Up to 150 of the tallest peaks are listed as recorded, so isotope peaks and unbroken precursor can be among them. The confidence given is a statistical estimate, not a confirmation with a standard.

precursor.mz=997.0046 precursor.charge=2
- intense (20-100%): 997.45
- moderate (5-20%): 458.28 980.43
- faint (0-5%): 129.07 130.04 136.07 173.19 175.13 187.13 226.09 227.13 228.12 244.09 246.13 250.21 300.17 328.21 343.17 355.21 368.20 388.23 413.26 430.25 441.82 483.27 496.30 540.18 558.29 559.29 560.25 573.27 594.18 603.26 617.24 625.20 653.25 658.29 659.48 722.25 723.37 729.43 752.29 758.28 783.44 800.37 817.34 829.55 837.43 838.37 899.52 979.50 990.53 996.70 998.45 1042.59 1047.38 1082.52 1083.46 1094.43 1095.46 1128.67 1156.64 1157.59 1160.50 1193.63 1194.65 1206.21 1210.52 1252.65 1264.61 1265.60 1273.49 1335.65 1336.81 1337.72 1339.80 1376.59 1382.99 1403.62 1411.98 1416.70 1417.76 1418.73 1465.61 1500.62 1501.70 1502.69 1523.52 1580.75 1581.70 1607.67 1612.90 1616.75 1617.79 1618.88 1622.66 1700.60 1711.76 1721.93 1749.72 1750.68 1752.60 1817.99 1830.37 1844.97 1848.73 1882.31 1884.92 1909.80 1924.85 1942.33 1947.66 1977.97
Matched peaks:
244.09,y2
483.27,y5
837.43,y8
1094.43,y10
1193.63,y11
1264.61,y12
1335.65,y13
1523.52,y15
1580.75,y16
187.13,b2
300.17,b3
413.26,b4
658.29,b7
729.43,b8
800.37,b9
899.52,b10
1156.64,b12
1607.67,b16
1749.72,b18
226.09,y2-H2O
227.13,y2-NH3
368.20,y4-H2O
838.37,y8 isotope
1095.46,y10 isotope
1157.59,b12 isotope
1265.60,y12 isotope
1336.81,y13 isotope
1581.70,y16 isotope
1750.68,b18 isotope
Sequence: GEILGGMAAVEQPEKPAAQP
Probability correct: 0.99
Mods: none | Calculated monoisotopic mass: 1991.9986 Da | Intensity explained: 9% | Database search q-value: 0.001 | Residues whose order the peaks leave open: G1-E2, G6-M7, E11-Q12, P13-K15, Q19-P20

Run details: Enzyme: trypsin. Instrument: Orbitrap Fusion; fragmentation: HCD. Fragment tolerance: 0.5 m/z.